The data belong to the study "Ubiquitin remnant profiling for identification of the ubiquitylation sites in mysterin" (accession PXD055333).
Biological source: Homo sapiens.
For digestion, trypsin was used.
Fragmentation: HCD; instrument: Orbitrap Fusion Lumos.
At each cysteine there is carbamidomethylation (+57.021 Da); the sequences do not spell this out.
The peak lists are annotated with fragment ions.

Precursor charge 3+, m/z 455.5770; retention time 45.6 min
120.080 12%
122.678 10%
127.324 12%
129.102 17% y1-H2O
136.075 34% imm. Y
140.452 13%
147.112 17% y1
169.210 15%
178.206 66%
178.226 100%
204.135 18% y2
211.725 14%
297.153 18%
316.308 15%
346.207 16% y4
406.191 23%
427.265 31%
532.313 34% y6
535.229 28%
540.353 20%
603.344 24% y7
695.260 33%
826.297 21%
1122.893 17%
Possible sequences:
- NEK(+114.04)YLASVAAGK (prob. 0.90)
Mods: a diglycine remnant of ubiquitin on K3
Chemical formula: C59H97N17O20
Calculated mass: 1363.7096 Da
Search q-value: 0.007
From protein: DNA topoisomerase 2-binding protein 1 (TOPBP1, Q92547)
Position in protein: 1315-1326
Protein's organism: Homo sapiens
Measured neutral mass: 1363.709 Da
Order not fixed by the main ion series: N1-L5, S7-V8